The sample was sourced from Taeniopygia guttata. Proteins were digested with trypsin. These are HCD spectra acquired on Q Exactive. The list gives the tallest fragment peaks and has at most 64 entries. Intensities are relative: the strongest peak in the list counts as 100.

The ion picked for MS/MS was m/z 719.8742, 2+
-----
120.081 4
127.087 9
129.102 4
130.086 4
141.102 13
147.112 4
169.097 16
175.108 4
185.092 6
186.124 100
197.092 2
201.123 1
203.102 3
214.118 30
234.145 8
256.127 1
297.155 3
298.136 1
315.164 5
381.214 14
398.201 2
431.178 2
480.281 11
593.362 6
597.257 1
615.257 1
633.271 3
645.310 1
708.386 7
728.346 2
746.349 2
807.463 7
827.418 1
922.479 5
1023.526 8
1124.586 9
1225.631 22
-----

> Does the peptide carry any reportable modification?
No.

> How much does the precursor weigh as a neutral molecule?
1437.734 Da. Working: subtract the proton mass 1.00728 from the m/z, then multiply by 2.

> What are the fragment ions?
147.112: y1, 234.145: y2, 381.214: y3, 480.281: y4, 593.362: y5, 708.386: y6, 807.463: y7, 922.479: y8, 1023.526: y9, 1124.586: y10, 1225.631: y11, 214.118: b2, 315.164: b3, 129.102: y1-18, 130.086: y1-17, 197.092: b2-17, 297.155: b3-18, 298.136: b3-17, 398.201: b4-18, 615.257: b6-17, 186.124: a2, 175.108: int(TT-28), 185.092: int(TT-18), 201.123: int(VT), 203.102: int(TT), 431.178: int(TDVD), 120.081: F immonium

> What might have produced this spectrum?
NVTTTDVDIVFSK
How sure: near certain
Lower-ranked matches: nothing close